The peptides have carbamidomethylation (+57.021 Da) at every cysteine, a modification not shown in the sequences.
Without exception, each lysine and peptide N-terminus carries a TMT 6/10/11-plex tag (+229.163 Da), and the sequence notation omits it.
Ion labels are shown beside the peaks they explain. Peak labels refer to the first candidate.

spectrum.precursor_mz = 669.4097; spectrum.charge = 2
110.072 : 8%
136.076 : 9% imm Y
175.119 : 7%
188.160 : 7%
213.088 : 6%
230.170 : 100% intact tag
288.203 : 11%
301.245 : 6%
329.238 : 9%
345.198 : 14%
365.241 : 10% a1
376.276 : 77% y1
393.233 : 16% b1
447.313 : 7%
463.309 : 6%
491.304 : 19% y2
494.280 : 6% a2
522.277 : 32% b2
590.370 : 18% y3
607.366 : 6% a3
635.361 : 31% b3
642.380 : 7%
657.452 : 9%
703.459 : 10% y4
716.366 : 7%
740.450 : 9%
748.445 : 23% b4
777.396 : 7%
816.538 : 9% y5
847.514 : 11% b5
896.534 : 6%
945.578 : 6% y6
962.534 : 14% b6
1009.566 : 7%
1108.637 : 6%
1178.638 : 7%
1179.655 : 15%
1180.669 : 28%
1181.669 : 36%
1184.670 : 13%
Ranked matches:
1. YELIVDK	0.99
Mods: only the fixed ones | Mass error: +3.0 ppm | Share of listed intensity explained: 63% | Cleavages seen: 6 of 6 | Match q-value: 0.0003 | Protein: Laminin subunit alpha-4 (LAMA4, Q16363) | Position in protein: 1324-1330 | Stretches of unproven order: none

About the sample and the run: The sample under study is from Homo sapiens. The sample: run type: fraction series; material: synovial tissue; mixed groups: rheumatoid arthritis pools and osteoarthritis pools; extract: high pH reversed-phase peptide fraction. Digestion of the proteins employed trypsin. Setup: Q Exactive, HCD.